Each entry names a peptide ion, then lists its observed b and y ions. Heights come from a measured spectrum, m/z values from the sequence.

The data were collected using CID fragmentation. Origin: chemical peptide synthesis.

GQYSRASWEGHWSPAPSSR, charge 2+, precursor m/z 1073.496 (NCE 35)
1) m/z 349.151 (15) <b3>
2) m/z 349.183 (15) <y3>
3) m/z 436.183 (11) <b4>
4) m/z 446.236 (151) <y4>
5) m/z 517.273 (40) <y5>
6) m/z 533.241 (8) <b9 2+>
7) m/z 541.262 (4) <y10 2+>
8) m/z 592.284 (151) <b5>
9) m/z 605.784 (12) <y11 2+>
10) m/z 614.326 (304) <y6>
11) m/z 630.281 (95) <b11 2+>
12) m/z 663.321 (63) <b6>
13) m/z 701.358 (339) <y7>
14) m/z 723.321 (58) <b12 2+>
15) m/z 750.353 (48) <b7>
16) m/z 766.837 (65) <b13 2+>
17) m/z 777.858 (27) <y14 2+>
18) m/z 855.908 (65) <y15 2+>
19) m/z 887.437 (246) <y8>
20) m/z 899.408 (50) <b16 2+>
21) m/z 899.424 (50) <y16 2+>
22) m/z 936.432 (134) <b8>
23) m/z 942.924 (45) <b17 2+>
24) m/z 980.956 (60) <y17 2+>
25) m/z 986.440 (105) <b18 2+>
26) m/z 1024.496 (152) <y9>
27) m/z 1044.985 (108) <y18 2+>
28) m/z 1065.475 (1000) <b9>
29) m/z 1081.517 (522) <y10>
30) m/z 1122.496 (111) <b10>
31) m/z 1210.560 (123) <y11>
32) m/z 1259.555 (164) <b11>
33) m/z 1396.639 (106) <y12>
34) m/z 1445.635 (195) <b12>
35) m/z 1483.671 (140) <y13>
36) m/z 1532.667 (114) <b13>
37) m/z 1554.708 (200) <y14>
38) m/z 1629.719 (17) <b14>
39) m/z 1700.756 (105) <b15>
40) m/z 1797.809 (3) <b16>
41) m/z 1797.842 (3) <y16>
42) m/z 1884.841 (3) <b17>
43) m/z 1971.873 (46) <b18>

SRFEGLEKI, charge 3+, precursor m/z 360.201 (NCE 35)
1) m/z 132.102 (88) <y1>
2) m/z 195.123 (33) <y3 2+>
3) m/z 196.108 (2) <b3 2+>
4) m/z 244.140 (181) <b2>
5) m/z 251.665 (274) <y4 2+>
6) m/z 260.197 (91) <y2>
7) m/z 260.629 (454) <b4 2+>
8) m/z 280.176 (514) <y5 2+>
9) m/z 289.140 (173) <b5 2+>
10) m/z 344.697 (177) <y6 2+>
11) m/z 345.682 (826) <b6 2+>
12) m/z 389.239 (1000) <y3>
13) m/z 391.209 (117) <b3>
14) m/z 410.203 (48) <b7 2+>
15) m/z 418.232 (92) <y7 2+>
16) m/z 474.251 (220) <b8 2+>
17) m/z 502.324 (206) <y4>
18) m/z 520.251 (250) <b4>
19) m/z 559.345 (370) <y5>
20) m/z 577.273 (173) <b5>
21) m/z 690.357 (14) <b6>
22) m/z 819.400 (16) <b7>

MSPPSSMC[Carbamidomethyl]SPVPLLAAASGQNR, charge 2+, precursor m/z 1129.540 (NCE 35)
1) m/z 413.185 (1) <b4>
2) m/z 417.220 (1) <y3>
3) m/z 474.242 (5) <y4>
4) m/z 500.217 (3) <b5>
5) m/z 549.307 (1) <y11 2+>
6) m/z 561.274 (14) <y5>
7) m/z 587.249 (3) <b6>
8) m/z 598.841 (1) <y12 2+>
9) m/z 632.311 (15) <y6>
10) m/z 647.367 (1) <y13 2+>
11) m/z 703.348 (26) <y7>
12) m/z 718.290 (7) <b7>
13) m/z 774.385 (30) <y8>
14) m/z 836.419 (1) <y16 2+>
15) m/z 878.320 (16) <b8>
16) m/z 887.469 (23) <y9>
17) m/z 965.353 (22) <b9>
18) m/z 971.977 (3) <y19 2+>
19) m/z 1000.553 (1) <y10>
20) m/z 1020.504 (1000) <y20 2+>
21) m/z 1062.405 (1) <b10>
22) m/z 1064.020 (13) <y21 2+>
23) m/z 1097.606 (118) <y11>
24) m/z 1161.474 (42) <b11>
25) m/z 1196.675 (3) <y12>
26) m/z 1293.727 (46) <y13>
27) m/z 1371.611 (12) <b13>
28) m/z 1380.759 (32) <y14>
29) m/z 1484.695 (17) <b14>
30) m/z 1540.790 (24) <y15>
31) m/z 1555.732 (18) <b15>
32) m/z 1626.769 (10) <b16>
33) m/z 1671.831 (10) <y16>
34) m/z 1697.806 (13) <b17>
35) m/z 1758.863 (6) <y17>
36) m/z 1784.838 (6) <b18>
37) m/z 1841.859 (1) <b19>
38) m/z 1845.895 (2) <y18>
39) m/z 1942.947 (5) <y19>
40) m/z 1969.918 (2) <b20>

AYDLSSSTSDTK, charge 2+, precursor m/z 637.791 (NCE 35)
1) m/z 235.108 (156) <b2>
2) m/z 248.160 (108) <y2>
3) m/z 350.135 (601) <b3>
4) m/z 363.169 (78) <y7 2+>
5) m/z 363.187 (78) <y3>
6) m/z 450.219 (147) <y4>
7) m/z 463.219 (271) <b4>
8) m/z 463.227 (271) <y9 2+>
9) m/z 520.741 (36) <y10 2+>
10) m/z 550.251 (300) <b5>
11) m/z 551.267 (222) <y5>
12) m/z 602.272 (85) <y11 2+>
13) m/z 724.315 (53) <b7>
14) m/z 725.331 (628) <y7>
15) m/z 812.363 (1000) <y8>
16) m/z 825.362 (55) <b8>
17) m/z 912.395 (40) <b9>
18) m/z 925.447 (312) <y9>
19) m/z 1027.422 (128) <b10>
20) m/z 1040.474 (633) <y10>
21) m/z 1128.469 (52) <b11>
22) m/z 1203.538 (2) <y11>